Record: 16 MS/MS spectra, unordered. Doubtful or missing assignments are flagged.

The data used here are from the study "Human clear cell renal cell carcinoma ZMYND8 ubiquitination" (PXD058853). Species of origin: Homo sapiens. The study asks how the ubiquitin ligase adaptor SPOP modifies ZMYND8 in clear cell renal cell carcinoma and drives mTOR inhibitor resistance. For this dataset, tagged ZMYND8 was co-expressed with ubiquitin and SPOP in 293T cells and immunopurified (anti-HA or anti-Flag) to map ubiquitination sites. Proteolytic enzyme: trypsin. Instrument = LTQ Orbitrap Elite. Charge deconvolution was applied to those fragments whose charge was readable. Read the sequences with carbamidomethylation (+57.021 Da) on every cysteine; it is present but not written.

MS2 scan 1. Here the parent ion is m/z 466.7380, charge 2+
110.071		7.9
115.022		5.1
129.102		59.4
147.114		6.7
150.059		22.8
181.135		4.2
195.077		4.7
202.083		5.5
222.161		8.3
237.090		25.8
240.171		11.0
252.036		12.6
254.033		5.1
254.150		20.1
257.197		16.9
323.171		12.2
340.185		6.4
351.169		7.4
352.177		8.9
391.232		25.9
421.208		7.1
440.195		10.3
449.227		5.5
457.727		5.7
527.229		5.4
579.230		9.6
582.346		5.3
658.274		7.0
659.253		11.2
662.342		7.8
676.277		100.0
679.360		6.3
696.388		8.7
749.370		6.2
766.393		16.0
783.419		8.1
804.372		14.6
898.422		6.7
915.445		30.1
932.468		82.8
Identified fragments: {"150.06": "y(1) +M", "237.09": "y(2) +S", "579.23": "y(5) +PMN", "676.28": "y(6) +P", "804.37": "y(7) +K", "257.20": "b(2) +KK", "582.35": "b(5) +PPM", "696.39": "b(6) +N", "783.42": "b(7) +S", "658.27": "y(6)-H2O", "659.25": "y(6)-NH3", "240.17": "b(2)-NH3", "679.36": "b(6)-NH3", "340.19": "b(6)-NH3²⁺", "766.39": "b(7)-NH3", "932.47": "parent", "202.08": "int. NS", "440.20": "int. PPMN", "527.23": "int. PPMNS"}
Proposed sequence: KKPPMNSM (confidence 99%)

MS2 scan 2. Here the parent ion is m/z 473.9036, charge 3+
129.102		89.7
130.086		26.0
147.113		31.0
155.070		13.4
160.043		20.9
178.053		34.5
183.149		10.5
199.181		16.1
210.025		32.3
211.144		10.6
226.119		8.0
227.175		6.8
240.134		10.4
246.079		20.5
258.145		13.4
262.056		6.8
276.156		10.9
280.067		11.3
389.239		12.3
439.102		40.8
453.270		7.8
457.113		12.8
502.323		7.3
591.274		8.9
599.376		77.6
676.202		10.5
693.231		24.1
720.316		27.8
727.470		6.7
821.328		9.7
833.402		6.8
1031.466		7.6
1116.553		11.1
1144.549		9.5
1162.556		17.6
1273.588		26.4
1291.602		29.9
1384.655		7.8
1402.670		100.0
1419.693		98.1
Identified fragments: {"147.11": "y(1) +K", "276.16": "y(2) +E", "389.24": "y(3) +L", "502.32": "y(4) +L", "599.38": "y(5) +P", "727.47": "y(6) +K", "1162.56": "y(9) +CCD", "1291.60": "y(10) +E", "258.15": "b(2) +KE", "693.23": "b(5) +CCD", "821.33": "b(6) +K", "1031.47": "b(8) +PL", "1144.55": "b(9) +L", "1273.59": "b(10) +E", "129.10": "y(1)-H2O", "130.09": "y(1)-NH3", "240.13": "b(2)-H2O", "676.20": "b(5)-NH3", "1116.55": "a(9)", "1419.69": "parent", "453.27": "int. PLLE"}
Proposed sequence: KECCDKPLLEK (confidence 99%)

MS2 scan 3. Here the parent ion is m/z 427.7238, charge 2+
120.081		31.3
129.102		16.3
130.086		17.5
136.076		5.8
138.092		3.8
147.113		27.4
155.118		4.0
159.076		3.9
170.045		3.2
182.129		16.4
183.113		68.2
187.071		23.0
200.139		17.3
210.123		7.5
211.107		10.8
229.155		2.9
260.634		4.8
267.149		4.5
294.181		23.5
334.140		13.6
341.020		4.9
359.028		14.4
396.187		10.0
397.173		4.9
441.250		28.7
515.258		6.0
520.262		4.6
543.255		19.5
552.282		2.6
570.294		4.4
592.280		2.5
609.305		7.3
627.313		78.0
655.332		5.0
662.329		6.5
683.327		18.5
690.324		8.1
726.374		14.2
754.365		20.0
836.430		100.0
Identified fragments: {"147.11": "y(1) +K", "294.18": "y(2) +F", "441.25": "y(3) +F", "570.29": "y(4) +E", "627.31": "y(5) +G", "129.10": "y(1)-H2O", "130.09": "y(1)-NH3", "552.28": "y(4)-H2O", "609.31": "y(5)-H2O", "210.12": "b(2)-H2O", "211.11": "b(2)-NH3", "396.19": "b(4)-H2O", "397.17": "b(4)-NH3", "543.26": "b(5)-H2O", "690.32": "b(6)-H2O", "200.14": "a(2)", "159.08": "int. GE-CO", "187.07": "int. GE", "334.14": "int. GEF", "120.08": "immonium F"}
Proposed sequence: QVGEFFK (confidence 99%)

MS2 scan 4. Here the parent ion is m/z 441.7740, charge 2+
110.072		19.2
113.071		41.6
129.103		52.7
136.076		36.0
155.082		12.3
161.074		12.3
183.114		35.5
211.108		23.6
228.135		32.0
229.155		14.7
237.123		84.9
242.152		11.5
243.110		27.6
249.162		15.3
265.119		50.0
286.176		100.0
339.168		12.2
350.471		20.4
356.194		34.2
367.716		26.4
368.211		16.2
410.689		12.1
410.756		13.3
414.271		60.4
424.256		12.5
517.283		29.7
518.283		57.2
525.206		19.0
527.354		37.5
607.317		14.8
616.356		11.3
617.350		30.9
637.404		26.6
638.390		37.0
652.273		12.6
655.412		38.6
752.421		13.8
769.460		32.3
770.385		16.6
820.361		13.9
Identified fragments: {"286.18": "y(3) +PGL", "414.27": "y(4) +K", "527.35": "y(5) +L", "655.41": "y(6) +Q", "769.46": "y(7) +N", "228.14": "b(2) +LN", "356.19": "b(3) +Q", "638.39": "y(6)-NH3", "752.42": "y(7)-NH3", "211.11": "b(2)-NH3", "339.17": "b(3)-NH3", "367.72": "b(7)-NH3²⁺"}
Proposed sequence: LNQLKPGL (confidence 99%)

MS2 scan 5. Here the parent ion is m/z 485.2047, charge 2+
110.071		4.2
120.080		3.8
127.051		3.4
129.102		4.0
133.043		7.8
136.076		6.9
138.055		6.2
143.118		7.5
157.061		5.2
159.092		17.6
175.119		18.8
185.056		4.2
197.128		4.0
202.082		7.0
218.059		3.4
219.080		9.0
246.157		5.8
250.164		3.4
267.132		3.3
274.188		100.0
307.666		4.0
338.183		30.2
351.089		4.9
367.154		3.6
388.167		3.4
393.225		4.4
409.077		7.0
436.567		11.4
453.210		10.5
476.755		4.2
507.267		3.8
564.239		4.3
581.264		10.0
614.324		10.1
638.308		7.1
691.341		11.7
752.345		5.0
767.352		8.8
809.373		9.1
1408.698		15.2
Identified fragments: {"175.12": "y(1) +R", "246.16": "y(2) +A", "393.23": "y(3) +F", "507.27": "y(4) +N", "638.31": "y(5) +M", "752.35": "y(6) +N", "809.37": "y(7) +G", "218.06": "b(2) +CG", "133.04": "a(1)", "120.08": "immonium F"}
Proposed sequence: CGNMNFAR (confidence 99%)

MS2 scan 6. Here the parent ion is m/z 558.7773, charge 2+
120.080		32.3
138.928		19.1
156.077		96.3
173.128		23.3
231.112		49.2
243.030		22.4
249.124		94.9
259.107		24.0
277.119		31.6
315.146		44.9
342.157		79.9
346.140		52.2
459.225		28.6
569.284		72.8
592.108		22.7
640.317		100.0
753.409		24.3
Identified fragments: {"156.08": "y(1) +H", "342.16": "y(2) +W", "569.28": "y(5) +GGI", "640.32": "y(6) +A", "753.41": "y(7) +L", "277.12": "b(2) +EF", "259.11": "b(2)-H2O", "346.14": "b(3)-H2O", "459.23": "b(4)-H2O", "249.12": "a(2)", "120.08": "immonium F"}
Proposed sequence: EFSLAGGIWH (confidence 99%)

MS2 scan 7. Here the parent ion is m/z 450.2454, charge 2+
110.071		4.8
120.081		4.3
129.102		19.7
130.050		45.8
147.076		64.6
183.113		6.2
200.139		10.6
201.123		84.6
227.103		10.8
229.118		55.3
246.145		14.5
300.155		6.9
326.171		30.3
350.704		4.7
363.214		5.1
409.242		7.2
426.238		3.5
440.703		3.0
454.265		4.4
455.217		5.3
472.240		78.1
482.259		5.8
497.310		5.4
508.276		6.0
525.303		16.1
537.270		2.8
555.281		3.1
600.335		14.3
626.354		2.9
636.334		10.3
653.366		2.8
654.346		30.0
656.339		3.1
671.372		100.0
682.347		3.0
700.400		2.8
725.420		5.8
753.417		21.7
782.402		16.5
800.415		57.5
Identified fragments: {"147.08": "y(1) +Q", "246.15": "y(2) +V", "472.24": "y(4) +PE", "600.34": "y(5) +K", "671.37": "y(6) +A", "800.42": "y(7) +E", "229.12": "b(2) +VE", "300.16": "b(3) +A", "525.30": "b(5) +KP", "654.35": "b(6) +E", "753.42": "b(7) +V", "130.05": "y(1)-NH3", "455.22": "y(4)-NH3", "653.37": "y(6)-H2O", "782.40": "y(7)-H2O", "508.28": "b(5)-NH3", "636.33": "b(6)-H2O", "201.12": "a(2)", "497.31": "a(5)", "626.35": "a(6)", "725.42": "a(7)", "200.14": "int. AK", "227.10": "int. PE", "326.17": "int. PEV", "426.24": "int. EAKP", "454.27": "int. KPEV"}
Proposed sequence: VEAKPEVQ (confidence 99%)

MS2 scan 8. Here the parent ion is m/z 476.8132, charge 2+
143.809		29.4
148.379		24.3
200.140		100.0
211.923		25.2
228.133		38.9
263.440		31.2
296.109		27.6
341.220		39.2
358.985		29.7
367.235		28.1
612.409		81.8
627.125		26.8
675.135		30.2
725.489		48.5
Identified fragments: {"612.41": "y(6)", "725.49": "y(7) +L", "228.13": "b(2) +NL", "341.22": "b(3) +L", "200.14": "a(2)", "367.24": "int. PGLV"}
Proposed sequence: NLLPGLVVK (confidence 60%)

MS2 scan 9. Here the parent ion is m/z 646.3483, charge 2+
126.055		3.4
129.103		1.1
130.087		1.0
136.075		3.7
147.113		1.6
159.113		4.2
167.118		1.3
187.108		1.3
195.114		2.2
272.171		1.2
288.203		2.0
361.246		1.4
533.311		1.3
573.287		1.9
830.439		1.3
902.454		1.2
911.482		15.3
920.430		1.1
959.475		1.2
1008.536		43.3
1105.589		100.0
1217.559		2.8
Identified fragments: {"147.11": "y(1) +K", "573.29": "y(5)", "911.48": "y(8) +PIQ", "1008.54": "y(9) +P", "1105.59": "y(10) +P", "187.11": "b(2) +SV", "129.10": "y(1)-H2O", "130.09": "y(1)-NH3", "159.11": "a(2)", "167.12": "int. PP-CO", "195.11": "int. PP", "533.31": "int. PPPIQ"}
Proposed sequence: SVPPPIQPEAEK (confidence 90%)

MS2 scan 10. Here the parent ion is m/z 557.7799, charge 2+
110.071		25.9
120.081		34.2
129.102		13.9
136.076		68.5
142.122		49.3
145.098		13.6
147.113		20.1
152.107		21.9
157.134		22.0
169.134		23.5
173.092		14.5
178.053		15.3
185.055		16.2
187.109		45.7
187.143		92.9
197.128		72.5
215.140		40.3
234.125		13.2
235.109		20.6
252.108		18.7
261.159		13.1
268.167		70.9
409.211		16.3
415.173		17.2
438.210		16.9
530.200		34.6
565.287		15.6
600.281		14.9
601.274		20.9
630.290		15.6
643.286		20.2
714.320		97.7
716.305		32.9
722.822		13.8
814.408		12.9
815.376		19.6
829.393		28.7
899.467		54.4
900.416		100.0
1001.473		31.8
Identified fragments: {"187.11": "y(2) +PA", "438.21": "y(4) +HN", "601.27": "y(5) +Y", "716.31": "y(6) +D", "829.39": "y(7) +L", "900.42": "y(8) +A", "1001.47": "y(9) +T", "215.14": "b(2) +LT", "814.41": "b(7)", "197.13": "b(2)-H2O", "268.17": "b(3)-H2O", "187.14": "a(2)", "145.10": "int. TA-CO", "173.09": "int. TA", "252.11": "int. HN", "415.17": "int. YHN", "530.20": "int. DYHN", "110.07": "immonium H", "136.08": "immonium Y"}
Proposed sequence: LTALDYHNPA (confidence 99%)

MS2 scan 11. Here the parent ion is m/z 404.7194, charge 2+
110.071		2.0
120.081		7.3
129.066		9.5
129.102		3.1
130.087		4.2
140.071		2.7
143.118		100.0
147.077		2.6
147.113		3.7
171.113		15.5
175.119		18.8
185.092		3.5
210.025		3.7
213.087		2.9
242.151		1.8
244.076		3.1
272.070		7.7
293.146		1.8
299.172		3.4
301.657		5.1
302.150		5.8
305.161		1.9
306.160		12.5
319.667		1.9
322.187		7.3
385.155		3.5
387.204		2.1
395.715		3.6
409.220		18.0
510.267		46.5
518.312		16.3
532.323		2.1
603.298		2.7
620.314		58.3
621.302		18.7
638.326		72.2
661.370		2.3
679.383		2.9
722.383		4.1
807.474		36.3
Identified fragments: {"175.12": "y(1) +R", "322.19": "y(2) +F", "409.22": "y(3) +S", "510.27": "y(4) +T", "638.33": "y(5) +Q", "319.67": "y(5)²⁺", "171.11": "b(2) +GI", "299.17": "b(3) +Q", "305.16": "y(2)-NH3", "620.31": "y(5)-H2O", "621.30": "y(5)-NH3", "143.12": "a(2)", "395.72": "parent-H2O²⁺", "242.15": "int. IQ", "120.08": "immonium F"}
Proposed sequence: GIQTSFR (confidence 99%)

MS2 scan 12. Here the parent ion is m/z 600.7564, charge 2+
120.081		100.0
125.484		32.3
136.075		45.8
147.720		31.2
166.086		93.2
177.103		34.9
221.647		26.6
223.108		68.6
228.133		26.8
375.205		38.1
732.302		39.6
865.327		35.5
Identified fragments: {"166.09": "y(1) +F", "223.11": "y(2) +G", "865.33": "b(7)", "120.08": "immonium F", "136.08": "immonium Y"}
Proposed sequence: QEDAEEYLGF (confidence 85%)

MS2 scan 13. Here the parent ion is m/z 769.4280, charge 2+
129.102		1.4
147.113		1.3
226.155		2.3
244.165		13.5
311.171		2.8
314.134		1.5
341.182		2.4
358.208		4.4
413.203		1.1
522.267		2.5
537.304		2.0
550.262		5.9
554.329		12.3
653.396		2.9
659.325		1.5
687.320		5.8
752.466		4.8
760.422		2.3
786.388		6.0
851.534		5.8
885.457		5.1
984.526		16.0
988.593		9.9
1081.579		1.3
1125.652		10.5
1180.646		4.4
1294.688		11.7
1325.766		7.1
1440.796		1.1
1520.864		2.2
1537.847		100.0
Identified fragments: {"147.11": "y(1) +K", "244.17": "y(2) +P", "358.21": "y(3) +N", "554.33": "y(5) +PV", "653.40": "y(6) +V", "752.47": "y(7) +V", "851.53": "y(8) +V", "988.59": "y(9) +H", "1125.65": "y(10) +H", "1325.77": "y(12) +TV", "1440.80": "y(13) +D", "314.13": "b(3) +PDT", "413.20": "b(4) +V", "550.26": "b(5) +H", "687.32": "b(6) +H", "786.39": "b(7) +V", "885.46": "b(8) +V", "984.53": "b(9) +V", "1081.58": "b(10) +P", "1180.65": "b(11) +V", "1294.69": "b(12) +N", "129.10": "y(1)-H2O", "226.16": "y(2)-H2O", "341.18": "y(3)-NH3", "537.30": "y(5)-NH3", "522.27": "a(5)", "659.33": "a(6)", "760.42": "parent-H2O²⁺", "1537.85": "parent", "311.17": "int. PVN"}
Proposed sequence: PDTVHHVVVPVNPK (confidence 99%)

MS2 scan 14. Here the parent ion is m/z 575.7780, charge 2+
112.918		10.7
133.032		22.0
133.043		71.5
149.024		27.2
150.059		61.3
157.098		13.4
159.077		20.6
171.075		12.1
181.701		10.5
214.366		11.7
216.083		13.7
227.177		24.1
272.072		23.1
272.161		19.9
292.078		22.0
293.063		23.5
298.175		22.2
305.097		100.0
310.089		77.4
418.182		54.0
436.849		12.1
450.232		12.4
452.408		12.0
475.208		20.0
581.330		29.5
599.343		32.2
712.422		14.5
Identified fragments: {"150.06": "y(1) +M", "310.09": "y(2) +C", "599.34": "b(6)", "712.42": "b(7) +L", "292.08": "y(2)-H2O", "581.33": "b(6)-H2O", "157.10": "a(2)", "298.18": "int. PVT", "133.04": "immonium C(cam)"}
Proposed sequence: SPVTTLLECM (confidence 90%)

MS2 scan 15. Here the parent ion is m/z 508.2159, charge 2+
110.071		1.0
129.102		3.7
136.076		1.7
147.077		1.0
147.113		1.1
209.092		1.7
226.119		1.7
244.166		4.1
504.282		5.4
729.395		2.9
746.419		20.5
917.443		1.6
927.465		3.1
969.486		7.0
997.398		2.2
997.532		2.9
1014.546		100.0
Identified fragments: {"147.08": "y(1) +Q", "110.07": "immonium H", "136.08": "immonium Y"}
Proposed sequence: ENYSHHTQ (confidence 40%)

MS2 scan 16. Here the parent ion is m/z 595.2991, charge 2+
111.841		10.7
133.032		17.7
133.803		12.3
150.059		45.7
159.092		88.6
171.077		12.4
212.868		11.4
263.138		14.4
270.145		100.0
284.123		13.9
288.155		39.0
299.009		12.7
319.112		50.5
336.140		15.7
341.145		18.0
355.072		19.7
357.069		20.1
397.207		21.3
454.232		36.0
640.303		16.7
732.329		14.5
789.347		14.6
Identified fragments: {"150.06": "y(1) +M", "336.14": "y(2) +W", "732.33": "y(6)", "789.35": "y(7) +G", "288.16": "b(3) +STV", "171.08": "b(2)-H2O", "270.15": "b(3)-H2O", "284.12": "int. PGE", "341.15": "int. GPGE", "397.21": "int. PGEL", "159.09": "immonium W"}
Proposed sequence: STVIGPGELWM (confidence 99%)